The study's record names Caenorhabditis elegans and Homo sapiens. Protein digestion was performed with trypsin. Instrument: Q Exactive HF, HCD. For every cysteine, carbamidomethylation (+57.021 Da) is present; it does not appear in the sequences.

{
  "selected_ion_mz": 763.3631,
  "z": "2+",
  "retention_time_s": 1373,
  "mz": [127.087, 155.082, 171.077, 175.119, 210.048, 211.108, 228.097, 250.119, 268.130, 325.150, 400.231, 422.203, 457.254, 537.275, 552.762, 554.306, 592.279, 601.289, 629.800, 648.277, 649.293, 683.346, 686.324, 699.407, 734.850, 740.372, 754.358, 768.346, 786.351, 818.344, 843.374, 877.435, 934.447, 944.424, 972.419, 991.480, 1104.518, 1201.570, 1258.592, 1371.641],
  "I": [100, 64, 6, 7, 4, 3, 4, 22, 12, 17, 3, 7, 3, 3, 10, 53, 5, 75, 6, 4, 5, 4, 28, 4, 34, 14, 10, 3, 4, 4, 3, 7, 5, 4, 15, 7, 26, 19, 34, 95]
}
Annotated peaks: y1 +R at 175.119, y4 +PAG at 400.231, y5 +G at 457.254, y6 +P at 554.306, y7 +E at 683.346, y8 +G at 740.372, y9 +H at 877.435, y10 +G at 934.447, y11 +G at 991.480, y12 +P(+15.99) at 1104.518, y12^2+ at 552.762, y13 +P at 1201.570, y13^2+ at 601.289, y14 +G at 1258.592, y14^2+ at 629.800, y15 +P(+15.99) at 1371.641, y15^2+ at 686.324, y16^2+ +P at 734.850, b2 +GP at 155.082, b3 +P(+15.99) at 268.130, b4 +G at 325.150, b5 +P at 422.203, b8 +P(+15.99)GG at 649.293, b9 +H at 786.351, b10 +G at 843.374, b11 +E at 972.419, y6-NH3 at 537.275, b3-H2O at 250.119, b9-H2O at 768.346, a2 at 127.087, a11 at 944.424, prec-H2O^2+ at 754.358, int. P(+15.99)G at 171.077, int. PP(+15.99) at 211.108, int. P(+15.99)GG at 228.097
Best match: GPP(+15.99)GPP(+15.99)GGHGEPGPAGR
Conf.: 0.90
Modified residues: oxidation on P3 and oxidation on P6
Calculated mass: 1524.7070 Da
Precursor error: +3.1 ppm
Bonds covered: 14 of 16
Protein match: Nematode cuticle collagen N-terminal domain-containing protein (col-20, P91249)
Position in protein: 159-175
Protein's organism: Caenorhabditis elegans
Observed mass: 1524.712 Da